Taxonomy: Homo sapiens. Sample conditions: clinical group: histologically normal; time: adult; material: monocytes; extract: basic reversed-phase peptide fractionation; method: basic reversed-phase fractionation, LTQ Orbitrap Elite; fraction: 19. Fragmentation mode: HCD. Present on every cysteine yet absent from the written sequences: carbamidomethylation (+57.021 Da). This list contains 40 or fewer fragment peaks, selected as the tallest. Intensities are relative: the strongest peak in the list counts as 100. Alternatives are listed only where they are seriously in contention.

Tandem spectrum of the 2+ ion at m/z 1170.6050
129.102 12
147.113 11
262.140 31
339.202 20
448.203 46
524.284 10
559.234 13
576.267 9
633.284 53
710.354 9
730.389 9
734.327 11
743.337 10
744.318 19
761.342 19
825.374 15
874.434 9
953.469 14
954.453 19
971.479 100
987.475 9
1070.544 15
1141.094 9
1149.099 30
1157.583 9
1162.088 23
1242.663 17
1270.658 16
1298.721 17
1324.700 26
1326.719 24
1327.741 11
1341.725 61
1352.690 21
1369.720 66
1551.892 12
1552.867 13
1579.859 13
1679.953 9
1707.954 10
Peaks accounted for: 129.10 y1-H2O | 147.11 y1 | 262.14 y2 | 339.20 internal PLQ | 448.20 y4 | 524.28 internal PLQGQ | 559.23 y5-NH3 | 576.27 y5 | 633.28 y6 | 734.33 b6 | 743.34 y7-H2O | 744.32 y7-NH3 | 761.34 y7 | 874.43 y8 | 953.47 y9-H2O | 954.45 y9-NH3 | 971.48 y9 | 987.48 b9 | 1070.54 y10 | 1157.58 b11 | 1162.09 parent-NH3²⁺ | 1242.66 a12 | 1270.66 b12 | 1341.73 a13 | 1352.69 b13-NH3 | 1369.72 b13 | 1579.86 b15
Plausible peptides:
* (carb)-AFNSDRPGVLGIVPLQGQGEDK (high)
Modifications: carbamylation on the N-terminus; Monoisotopic mass: 2339.1870 Da; Precursor mass error: +3.6 ppm; Matched intensity: 77%; Cleavages seen: 12 of 21